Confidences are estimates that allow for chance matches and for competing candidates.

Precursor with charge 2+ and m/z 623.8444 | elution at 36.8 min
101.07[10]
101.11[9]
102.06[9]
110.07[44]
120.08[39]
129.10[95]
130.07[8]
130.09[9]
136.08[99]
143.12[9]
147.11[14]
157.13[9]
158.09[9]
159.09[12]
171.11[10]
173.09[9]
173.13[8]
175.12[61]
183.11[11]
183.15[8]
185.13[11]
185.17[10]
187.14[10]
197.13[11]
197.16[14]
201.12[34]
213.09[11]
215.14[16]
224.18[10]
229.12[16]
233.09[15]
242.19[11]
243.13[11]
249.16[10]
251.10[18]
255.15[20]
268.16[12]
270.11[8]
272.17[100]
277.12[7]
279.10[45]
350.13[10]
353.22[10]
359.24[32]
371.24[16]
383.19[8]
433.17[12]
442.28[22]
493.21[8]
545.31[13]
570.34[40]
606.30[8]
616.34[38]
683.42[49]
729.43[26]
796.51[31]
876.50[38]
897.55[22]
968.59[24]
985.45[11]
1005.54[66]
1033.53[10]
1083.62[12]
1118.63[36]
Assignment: YDATLLQAVPR, probability 99%
Modified residues: none | Calculated mass: 1245.6717 Da | Precursor error: +2.0 ppm | Precursor neutral mass: 1245.674 Da | Order not fixed by the main ion series: A8-V9
Assigned peaks:
* 175.12 = y1
* 272.17 = y2
* 442.28 = y4
* 570.34 = y5
* 683.42 = y6
* 796.51 = y7
* 897.55 = y8
* 968.59 = y9
* 1083.62 = y10
* 279.10 = b2
* 350.13 = b3
* 158.09 = y1-NH3
* 255.15 = y2-NH3
* 433.17 = b4-H2O
* 251.10 = a2
* 143.12 = internal AV-CO
* 171.11 = internal AV
* 173.09 = internal AT
* 187.14 = internal TL-CO
* 197.13 = internal VP
* 215.14 = internal TL
* 268.16 = internal AVP
* 101.07 = immonium Q
* 136.08 = immonium Y

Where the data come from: The digestion used trypsin. MS/MS acquired on Q Exactive.